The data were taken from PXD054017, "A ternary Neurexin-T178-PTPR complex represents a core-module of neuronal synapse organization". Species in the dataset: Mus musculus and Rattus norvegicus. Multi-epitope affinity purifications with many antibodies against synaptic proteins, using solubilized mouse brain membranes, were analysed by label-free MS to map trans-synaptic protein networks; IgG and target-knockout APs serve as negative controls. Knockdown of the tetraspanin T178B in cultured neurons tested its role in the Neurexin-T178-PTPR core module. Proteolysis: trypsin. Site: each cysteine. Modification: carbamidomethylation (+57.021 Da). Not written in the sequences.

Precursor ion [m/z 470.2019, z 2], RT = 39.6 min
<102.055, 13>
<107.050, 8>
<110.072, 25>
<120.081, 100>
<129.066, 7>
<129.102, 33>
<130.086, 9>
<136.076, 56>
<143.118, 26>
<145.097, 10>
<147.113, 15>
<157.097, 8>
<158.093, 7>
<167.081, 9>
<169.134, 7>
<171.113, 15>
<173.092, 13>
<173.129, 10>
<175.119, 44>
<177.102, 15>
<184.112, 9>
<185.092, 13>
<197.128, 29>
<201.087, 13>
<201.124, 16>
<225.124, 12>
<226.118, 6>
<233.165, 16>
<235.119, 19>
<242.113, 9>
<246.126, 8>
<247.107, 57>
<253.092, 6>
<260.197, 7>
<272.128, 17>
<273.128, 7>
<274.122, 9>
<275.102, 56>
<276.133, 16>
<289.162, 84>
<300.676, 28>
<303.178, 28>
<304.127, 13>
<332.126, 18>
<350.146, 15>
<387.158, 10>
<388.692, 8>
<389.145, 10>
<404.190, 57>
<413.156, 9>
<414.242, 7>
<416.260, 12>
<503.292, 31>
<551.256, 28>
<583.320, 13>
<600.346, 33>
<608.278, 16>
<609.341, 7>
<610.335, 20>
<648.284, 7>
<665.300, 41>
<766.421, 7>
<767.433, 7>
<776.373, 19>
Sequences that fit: {"[Gln->pyro-Glu]-QYGGFDNR": "99%"}
Theoretical neutral mass: 938.3882 Da
Error: +1.1 ppm
Intensity explained: 48%
Backbone bonds with an ion: 6 of 7
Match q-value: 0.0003
Annotation: 120.08 = immonium F, 136.08 = immonium Y, 158.09 = y1-NH3, 175.12 = y1, 247.11 = a2, 275.10 = b2, 276.13 = y4^2, 289.16 = y2, 304.13 = a3, 332.13 = b3, 387.16 = y3-NH3, 389.15 = b4, 404.19 = y3, 551.26 = y4, 608.28 = y5, 665.30 = y6